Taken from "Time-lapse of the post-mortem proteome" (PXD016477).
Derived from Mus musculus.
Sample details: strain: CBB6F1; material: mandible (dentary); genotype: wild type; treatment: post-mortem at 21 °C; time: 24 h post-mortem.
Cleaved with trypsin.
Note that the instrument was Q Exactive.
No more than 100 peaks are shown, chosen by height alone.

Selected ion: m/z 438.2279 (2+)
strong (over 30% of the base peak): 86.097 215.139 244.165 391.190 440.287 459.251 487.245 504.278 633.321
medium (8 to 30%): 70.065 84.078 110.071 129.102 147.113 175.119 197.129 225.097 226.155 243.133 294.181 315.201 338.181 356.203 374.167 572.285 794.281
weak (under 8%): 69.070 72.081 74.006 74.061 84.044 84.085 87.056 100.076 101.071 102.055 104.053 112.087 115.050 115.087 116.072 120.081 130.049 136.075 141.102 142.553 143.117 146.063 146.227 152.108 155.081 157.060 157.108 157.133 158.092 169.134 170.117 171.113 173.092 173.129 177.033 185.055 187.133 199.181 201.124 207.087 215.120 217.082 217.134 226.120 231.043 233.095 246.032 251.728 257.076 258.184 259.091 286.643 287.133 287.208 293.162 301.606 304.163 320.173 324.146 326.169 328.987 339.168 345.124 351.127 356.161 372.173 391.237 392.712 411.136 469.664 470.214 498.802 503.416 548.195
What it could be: {"LEEISER": 0.45, "LEELSER": 0.45}
Leucine and isoleucine cannot be told apart here.
Precursor neutral mass: 874.441 Da
What each peak is (first sequence): 84.04 = immonium E-18 | 86.10 = immonium L/I | 102.06 = immonium E | 112.09 = immonium R-17 | 157.11 = y1-18 | 158.09 = y1-17 | 173.13 = IS-28 internal | 175.12 = y1 | 201.12 = IS internal | 215.14 = a2 | 217.08 = SE internal | 243.13 = b2 | 259.09 = EE internal | 287.13 = y2-17 | 304.16 = y2 | 372.17 = b3 | 374.17 = y3-17 | 391.19 = y3 | 487.25 = y4-17 | 504.28 = y4 | 572.29 = b5 | 633.32 = y5